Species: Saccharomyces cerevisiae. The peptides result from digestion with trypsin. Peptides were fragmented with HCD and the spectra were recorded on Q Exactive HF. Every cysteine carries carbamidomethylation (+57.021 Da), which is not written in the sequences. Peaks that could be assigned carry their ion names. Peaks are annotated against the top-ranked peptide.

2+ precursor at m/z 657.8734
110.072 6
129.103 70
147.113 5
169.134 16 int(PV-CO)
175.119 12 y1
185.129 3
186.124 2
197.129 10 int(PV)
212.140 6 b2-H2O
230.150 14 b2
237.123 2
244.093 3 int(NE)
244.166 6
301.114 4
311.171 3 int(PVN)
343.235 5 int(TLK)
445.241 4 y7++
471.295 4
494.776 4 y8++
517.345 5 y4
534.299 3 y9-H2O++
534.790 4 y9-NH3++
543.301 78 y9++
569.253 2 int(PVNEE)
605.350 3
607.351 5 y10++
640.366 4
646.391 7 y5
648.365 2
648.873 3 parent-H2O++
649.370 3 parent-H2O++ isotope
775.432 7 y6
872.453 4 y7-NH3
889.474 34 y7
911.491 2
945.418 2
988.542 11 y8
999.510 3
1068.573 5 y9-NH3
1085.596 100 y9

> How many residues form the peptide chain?
Its length is 11 residues.

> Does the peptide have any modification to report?
No, none.

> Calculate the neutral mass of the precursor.
Multiplying (m/z − 1.00728) by 2 gives a neutral mass of 1313.732 Da.

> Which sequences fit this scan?
TKPVNEETLKR, very strong

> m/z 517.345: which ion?
At m/z 517.345: y4, corresponding to the last 4 residues (TLKR), charge 1+.

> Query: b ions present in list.
b2.